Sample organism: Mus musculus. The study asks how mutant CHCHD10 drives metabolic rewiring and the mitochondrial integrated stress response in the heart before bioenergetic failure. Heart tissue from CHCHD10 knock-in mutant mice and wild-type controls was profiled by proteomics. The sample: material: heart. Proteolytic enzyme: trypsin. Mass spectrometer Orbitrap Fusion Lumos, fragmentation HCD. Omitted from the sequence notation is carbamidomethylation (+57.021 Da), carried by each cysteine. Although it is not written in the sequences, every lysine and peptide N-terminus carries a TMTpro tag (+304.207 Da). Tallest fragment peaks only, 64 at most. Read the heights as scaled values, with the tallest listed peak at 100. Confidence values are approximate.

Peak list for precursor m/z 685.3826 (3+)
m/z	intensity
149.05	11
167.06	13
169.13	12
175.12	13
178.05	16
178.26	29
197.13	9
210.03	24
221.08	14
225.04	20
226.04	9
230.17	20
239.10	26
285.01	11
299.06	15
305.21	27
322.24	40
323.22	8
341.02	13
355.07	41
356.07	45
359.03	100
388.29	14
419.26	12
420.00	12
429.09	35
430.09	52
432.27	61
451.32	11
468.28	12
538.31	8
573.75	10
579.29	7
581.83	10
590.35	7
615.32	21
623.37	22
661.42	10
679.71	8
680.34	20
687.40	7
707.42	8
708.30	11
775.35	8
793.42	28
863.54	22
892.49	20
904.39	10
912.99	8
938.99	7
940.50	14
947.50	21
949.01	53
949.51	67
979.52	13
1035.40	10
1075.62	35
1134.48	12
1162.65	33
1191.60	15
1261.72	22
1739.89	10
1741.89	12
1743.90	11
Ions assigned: 175.12 (y(1)+) | 863.54 (y(6)+) | 432.27 (y(6)++) | 1075.62 (y(8)+) | 538.31 (y(8)++) | 1162.65 (y(9)+) | 581.83 (y(9)++) | 1261.72 (y(10)+) | 419.26 (b(1)+) | 579.29 (b(2)+) | 680.34 (b(3)+) | 793.42 (b(4)+) | 892.49 (b(5)+) | 979.52 (b(6)+) | 1191.60 (b(8)+) | 679.71 (precursor-NH3+++) | 305.21 (cleaved tag)
Call: NCTIVSPDAGGAKR - very high, 99%
Precursor error: +1.2 ppm | Share of listed intensity explained: 27%